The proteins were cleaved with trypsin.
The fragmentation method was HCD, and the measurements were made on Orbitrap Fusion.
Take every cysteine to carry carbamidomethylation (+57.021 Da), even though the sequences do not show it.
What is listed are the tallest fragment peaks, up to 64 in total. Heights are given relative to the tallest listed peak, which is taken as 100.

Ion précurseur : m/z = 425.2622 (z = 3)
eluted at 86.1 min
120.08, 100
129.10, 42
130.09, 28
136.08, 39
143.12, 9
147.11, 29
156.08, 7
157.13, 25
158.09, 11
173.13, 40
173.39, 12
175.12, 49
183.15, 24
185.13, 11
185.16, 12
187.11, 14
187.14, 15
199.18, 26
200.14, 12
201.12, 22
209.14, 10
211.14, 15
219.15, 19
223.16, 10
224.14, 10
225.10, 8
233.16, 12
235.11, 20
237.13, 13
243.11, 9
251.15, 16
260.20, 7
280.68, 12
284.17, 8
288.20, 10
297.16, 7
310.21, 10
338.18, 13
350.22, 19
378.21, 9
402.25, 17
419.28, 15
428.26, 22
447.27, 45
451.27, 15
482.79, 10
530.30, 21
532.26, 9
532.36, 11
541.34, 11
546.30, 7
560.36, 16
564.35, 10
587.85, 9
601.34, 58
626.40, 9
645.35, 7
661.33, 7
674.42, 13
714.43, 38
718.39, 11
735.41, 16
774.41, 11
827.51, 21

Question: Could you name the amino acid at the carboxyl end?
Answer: R, that is, arginine.

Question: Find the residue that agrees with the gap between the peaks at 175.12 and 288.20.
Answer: A difference of 113.08 is observed; it matches leucine or isoleucine (L/I), residue mass 113.08.

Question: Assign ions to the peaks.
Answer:
  175.12 y1 +R
  288.20 y2 +I
  402.25 y3 +N
  530.30 y4 +Q
  601.34 y5 +A
  714.43 y6 +L
  827.51 y7 +L
  482.79 y8(2+) +H
  211.14 b2 +PL
  310.21 b3 +V
  447.27 b4 +H
  224.14 b4(2+)
  560.36 b5 +L
  280.68 b5(2+)
  158.09 y1-NH3
  428.26 b8-NH3(2+)
  183.15 a2
  419.28 a4
  532.36 a5
  350.22 int LVH

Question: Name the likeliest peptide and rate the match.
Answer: PLVHLLAQNIR (secure)

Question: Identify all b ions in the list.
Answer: b2, b3, b4 and b5.

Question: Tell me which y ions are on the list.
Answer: y1, y2, y3, y4, y5, y6, y7 and y8.

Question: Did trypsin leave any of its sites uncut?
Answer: There are none.